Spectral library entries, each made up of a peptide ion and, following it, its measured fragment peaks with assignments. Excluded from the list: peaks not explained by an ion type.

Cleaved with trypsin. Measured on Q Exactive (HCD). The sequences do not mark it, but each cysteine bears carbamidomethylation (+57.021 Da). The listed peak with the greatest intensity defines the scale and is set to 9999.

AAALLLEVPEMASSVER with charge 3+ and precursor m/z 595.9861
BEGIN PEAKS
143.082 = 2724 (b2)
157.134 = 3513 (int. AL-28)
169.097 = 1247 (int. SV-18)
175.119 = 3381 (y1)
185.129 = 3376 (int. AL)
187.108 = 1108 (int. SV)
197.129 = 1011 (int. VP)
199.108 = 2602 (int. PE-28)
199.180 = 2044 (int. LL-28)
214.119 = 4504 (b3)
227.103 = 4892 (int. PE)
227.175 = 1777 (int. LL)
243.134 = 2081 (int. LE)
256.166 = 979 (int. AAL)
298.212 = 963 (int. ALL)
299.209 = 1637 (a4)
304.162 = 1015 (y2)
327.203 = 2934 (b4)
358.142 = 1412 (int. PEM)
369.250 = 1495 (int. AALL)
403.231 = 1029 (y3)
412.292 = 967 (a5)
440.287 = 2369 (b5)
490.262 = 2369 (y4)
494.231 = 1205 (y9-18^2)
503.238 = 7348 (y9^2)
553.370 = 1341 (b6)
577.294 = 7001 (y5)
648.330 = 6825 (y6)
682.414 = 1870 (b7)
779.371 = 7226 (y7)
781.488 = 1688 (b8)
908.412 = 2717 (y8)
987.448 = 959 (y9-18)
1005.463 = 9999 (y9)
END PEAKS
Posterior probability: 0.99

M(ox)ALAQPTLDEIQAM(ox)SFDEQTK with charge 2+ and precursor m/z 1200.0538
BEGIN PEAKS
191.085 = 507 (a2)
219.080 = 3405 (b2)
268.166 = 736 (b3-64)
304.169 = 1324 (a3)
313.188 = 468 (int. LAQ)
330.167 = 646 (int. TLD)
332.163 = 5289 (b3)
339.203 = 1009 (b4-64)
403.201 = 3098 (b4)
467.262 = 996 (b5-64)
503.267 = 660 (a5)
505.264 = 687 (y4)
531.260 = 3102 (b5)
620.288 = 830 (y5)
842.446 = 523 (b8)
854.388 = 1285 (y7)
934.935 = 1364 (y16^2)
989.959 = 529 (y17-18^2)
990.451 = 846 (y17-17^2)
998.970 = 464 (y17^2)
1001.421 = 924 (y8)
1072.460 = 1756 (y9)
1086.530 = 728 (b10)
1182.520 = 791 (y10-18)
1313.611 = 913 (y11)
1442.654 = 1158 (y12)
1557.670 = 1934 (y13)
1670.753 = 653 (y14)
1771.814 = 581 (y15)
1804.864 = 2549 (y16-64)
1850.847 = 943 (y16-18)
1868.862 = 9999 (y16)
1979.898 = 1069 (y17-17)
1996.895 = 648 (y17)
2067.979 = 860 (y18)
END PEAKS
Posterior probability: 0.99